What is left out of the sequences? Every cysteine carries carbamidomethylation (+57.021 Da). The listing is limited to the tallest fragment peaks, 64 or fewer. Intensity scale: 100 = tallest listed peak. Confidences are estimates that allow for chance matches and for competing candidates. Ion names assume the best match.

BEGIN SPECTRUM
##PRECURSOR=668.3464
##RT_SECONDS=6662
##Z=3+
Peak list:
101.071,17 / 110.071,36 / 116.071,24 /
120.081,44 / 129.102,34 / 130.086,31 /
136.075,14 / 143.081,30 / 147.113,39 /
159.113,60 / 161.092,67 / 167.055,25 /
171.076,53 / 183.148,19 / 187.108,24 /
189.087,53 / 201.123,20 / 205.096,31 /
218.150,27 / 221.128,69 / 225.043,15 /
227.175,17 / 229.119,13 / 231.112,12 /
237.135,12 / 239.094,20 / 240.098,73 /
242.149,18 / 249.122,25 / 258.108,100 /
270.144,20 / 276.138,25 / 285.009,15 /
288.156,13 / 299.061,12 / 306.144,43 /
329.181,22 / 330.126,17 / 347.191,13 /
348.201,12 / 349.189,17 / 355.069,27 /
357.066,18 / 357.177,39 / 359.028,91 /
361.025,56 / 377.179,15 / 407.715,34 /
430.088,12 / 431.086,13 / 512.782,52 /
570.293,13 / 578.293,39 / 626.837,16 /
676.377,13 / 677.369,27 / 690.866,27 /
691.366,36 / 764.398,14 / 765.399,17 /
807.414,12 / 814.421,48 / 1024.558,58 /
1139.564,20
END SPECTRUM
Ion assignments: none made
Sequence: no reliable match
Measured neutral mass: 2002.017 Da

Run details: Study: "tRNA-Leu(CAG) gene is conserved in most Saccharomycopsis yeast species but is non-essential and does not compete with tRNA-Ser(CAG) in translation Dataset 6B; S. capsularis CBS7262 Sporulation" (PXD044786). Organism(s): Saccharomycopsis capsularis. The peptides result from digestion with trypsin. MS/MS on Q Exactive, fragmentation by HCD.